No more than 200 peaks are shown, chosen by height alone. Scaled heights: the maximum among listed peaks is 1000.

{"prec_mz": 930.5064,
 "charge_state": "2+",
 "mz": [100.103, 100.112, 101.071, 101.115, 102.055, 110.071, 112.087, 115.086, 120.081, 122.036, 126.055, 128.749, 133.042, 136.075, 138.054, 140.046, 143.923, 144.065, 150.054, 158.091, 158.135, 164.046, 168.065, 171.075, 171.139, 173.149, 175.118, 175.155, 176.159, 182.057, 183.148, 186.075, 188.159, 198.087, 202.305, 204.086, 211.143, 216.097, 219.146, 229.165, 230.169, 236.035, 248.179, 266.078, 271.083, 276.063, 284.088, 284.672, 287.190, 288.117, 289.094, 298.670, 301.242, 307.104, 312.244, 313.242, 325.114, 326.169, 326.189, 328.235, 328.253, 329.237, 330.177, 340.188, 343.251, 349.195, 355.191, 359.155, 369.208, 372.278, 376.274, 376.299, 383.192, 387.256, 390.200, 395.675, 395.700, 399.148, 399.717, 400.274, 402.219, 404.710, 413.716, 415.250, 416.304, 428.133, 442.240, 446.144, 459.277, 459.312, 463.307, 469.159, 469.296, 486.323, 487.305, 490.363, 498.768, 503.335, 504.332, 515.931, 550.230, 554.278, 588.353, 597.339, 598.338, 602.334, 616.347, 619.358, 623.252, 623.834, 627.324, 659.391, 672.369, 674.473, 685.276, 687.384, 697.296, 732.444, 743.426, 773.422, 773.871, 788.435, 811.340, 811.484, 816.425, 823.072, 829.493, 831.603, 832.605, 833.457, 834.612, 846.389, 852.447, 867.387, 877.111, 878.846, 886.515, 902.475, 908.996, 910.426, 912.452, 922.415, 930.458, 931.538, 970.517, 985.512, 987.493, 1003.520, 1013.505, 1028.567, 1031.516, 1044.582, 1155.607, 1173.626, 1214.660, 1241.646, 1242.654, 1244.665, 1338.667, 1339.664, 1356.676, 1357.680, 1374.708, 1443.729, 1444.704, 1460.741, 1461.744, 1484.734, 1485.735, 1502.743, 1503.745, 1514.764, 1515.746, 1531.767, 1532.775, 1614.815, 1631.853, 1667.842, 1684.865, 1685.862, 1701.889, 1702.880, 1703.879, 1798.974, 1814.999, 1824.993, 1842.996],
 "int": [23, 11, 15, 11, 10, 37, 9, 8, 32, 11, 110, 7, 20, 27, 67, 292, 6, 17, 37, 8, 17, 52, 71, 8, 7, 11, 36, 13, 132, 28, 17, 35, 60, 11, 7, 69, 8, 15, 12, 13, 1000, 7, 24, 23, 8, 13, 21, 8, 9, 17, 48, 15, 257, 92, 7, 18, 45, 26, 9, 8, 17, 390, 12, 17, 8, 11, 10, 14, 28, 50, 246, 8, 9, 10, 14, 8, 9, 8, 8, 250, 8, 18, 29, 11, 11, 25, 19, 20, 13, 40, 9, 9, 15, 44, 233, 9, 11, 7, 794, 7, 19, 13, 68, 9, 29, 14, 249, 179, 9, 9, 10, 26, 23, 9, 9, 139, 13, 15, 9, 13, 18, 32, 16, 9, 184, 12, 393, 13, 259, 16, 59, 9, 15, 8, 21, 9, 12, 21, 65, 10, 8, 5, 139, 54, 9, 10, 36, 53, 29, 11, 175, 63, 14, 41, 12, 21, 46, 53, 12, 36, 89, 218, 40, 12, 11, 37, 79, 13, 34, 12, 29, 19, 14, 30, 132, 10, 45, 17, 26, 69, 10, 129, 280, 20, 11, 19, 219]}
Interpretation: (tmt)-VASEAENTPIDQK(tmt)
Probability: 0.99
Not ruled out: none found
Mods: a TMT 6/10/11-plex tag on the N-terminus and a TMT 6/10/11-plex tag on K13
Formula: C74[13C]8H136N18[15N]2O28
Theoretical neutral mass: 1859.0042 Da
Precursor mass error: -3.2 ppm
Matched intensity: 54%
Backbone bonds with an ion: 11 of 12
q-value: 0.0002
Protein: arginine--tRNA ligase (NEMVEDRAFT_v1g207386, A7S643)
Organism: Nematostella vectensis
Observed mass: 1858.998 Da
Order not shown by the fragments: N7-T8
Ion assignments:
m/z 101.071: immonium Q
m/z 102.055: immonium E
m/z 183.148: int(PI-CO)
m/z 198.087: int(NT-H2O)
m/z 211.143: int(PI)
m/z 216.097: int(NT)
m/z 230.169: tag ion
m/z 288.117: int(ASE)
m/z 301.242: a1
m/z 326.169: int(PID)
m/z 329.237: b1
m/z 359.155: int(ASEA)
m/z 372.278: a2
m/z 376.274: y1
m/z 400.274: b2
m/z 459.312: a3
m/z 469.296: b3-H2O
m/z 486.323: y2-H2O
m/z 487.305: b3
m/z 504.332: y2
m/z 588.353: a4
m/z 598.338: b4-H2O
m/z 602.334: y3-NH3
m/z 616.347: b4
m/z 619.358: y3
m/z 659.391: a5
m/z 687.384: b5
m/z 732.444: y4
m/z 788.435: a6
m/z 811.484: y5-H2O
m/z 816.425: b6
m/z 829.493: y5
m/z 912.452: b7-H2O
m/z 1003.520: a8
m/z 1013.505: b8-H2O
m/z 1031.516: b8
m/z 1044.582: y7
m/z 1155.607: y8-H2O
m/z 1173.626: y8
m/z 1241.646: b10
m/z 1244.665: y9
m/z 1338.667: b11-H2O
m/z 1356.676: b11
m/z 1460.741: y11
m/z 1484.734: b12
m/z 1531.767: y12

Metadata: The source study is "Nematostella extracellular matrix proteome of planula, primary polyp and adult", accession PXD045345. Derived from Nematostella vectensis. Conditions of this sample: material: decellularized mesoglea (extracellular matrix). Proteolysis: trypsin. Source instrument: Q Exactive.